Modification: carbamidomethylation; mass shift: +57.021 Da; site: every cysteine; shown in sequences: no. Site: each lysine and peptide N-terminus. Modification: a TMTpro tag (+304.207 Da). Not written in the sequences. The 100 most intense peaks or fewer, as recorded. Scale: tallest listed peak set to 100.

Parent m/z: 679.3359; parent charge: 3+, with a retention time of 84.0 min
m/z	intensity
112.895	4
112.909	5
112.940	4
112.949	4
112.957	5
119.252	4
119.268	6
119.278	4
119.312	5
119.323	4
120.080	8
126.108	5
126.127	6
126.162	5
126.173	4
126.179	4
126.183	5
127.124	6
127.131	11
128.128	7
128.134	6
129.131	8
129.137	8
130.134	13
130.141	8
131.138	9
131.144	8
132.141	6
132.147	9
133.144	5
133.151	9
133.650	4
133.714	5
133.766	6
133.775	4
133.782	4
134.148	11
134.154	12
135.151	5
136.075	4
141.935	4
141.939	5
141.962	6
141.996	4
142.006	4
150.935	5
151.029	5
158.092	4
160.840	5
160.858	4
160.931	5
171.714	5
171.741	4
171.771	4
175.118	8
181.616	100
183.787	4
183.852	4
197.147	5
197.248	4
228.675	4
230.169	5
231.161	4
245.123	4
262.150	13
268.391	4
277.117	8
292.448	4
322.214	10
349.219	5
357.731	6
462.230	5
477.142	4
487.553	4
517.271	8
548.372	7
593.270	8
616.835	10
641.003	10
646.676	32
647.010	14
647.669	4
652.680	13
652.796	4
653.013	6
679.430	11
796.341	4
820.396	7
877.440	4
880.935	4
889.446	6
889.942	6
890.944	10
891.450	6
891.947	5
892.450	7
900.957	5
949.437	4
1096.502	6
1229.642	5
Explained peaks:
175.118,y1 +R
262.150,y2 +S
462.230,y4 +AE
593.270,y5 +M
820.396,y7 +NL
949.437,y8 +E
1096.502,y9 +F
231.161,b1++ +R
158.092,y1-NH3
245.123,y2-NH3
322.214,b3-H3PO4++
357.731,b4-H3PO4++
616.835,b8-H3PO4++
646.676,precursor-H3PO4+++
120.080,Imm-F
126.127,reporter ion
127.124,reporter ion
127.131,reporter ion
128.128,reporter ion
128.134,reporter ion
129.131,reporter ion
129.137,reporter ion
130.134,reporter ion
130.141,reporter ion
131.138,reporter ion
131.144,reporter ion
132.141,reporter ion
132.147,reporter ion
133.144,reporter ion
133.151,reporter ion
134.148,reporter ion
134.154,reporter ion
135.151,reporter ion
647.010,precursor-H3PO4+++ isotope
Likeliest peptide: RLS[Phospho]AQFENLMAESR 99%
Elemental formula: C77[13C]7H140N23[15N]2O29PS
Monoisotopic mass: 2034.9883 Da
Precursor error: -1.2 ppm
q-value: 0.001
Organism: Homo sapiens
Measured neutral mass: 2034.986 Da
Order not shown by the fragments: L2-Q5, N8-L9, A11-E12

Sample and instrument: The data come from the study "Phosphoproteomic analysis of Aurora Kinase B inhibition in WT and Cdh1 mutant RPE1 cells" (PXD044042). Sample: Homo sapiens. Sample details: strain: RPE1; material: cells; tmt mix: wild type and Cdh1 mutant, barasertib and untreated. Peptides were generated by digestion with trypsin. Acquisition: HCD on Orbitrap Eclipse.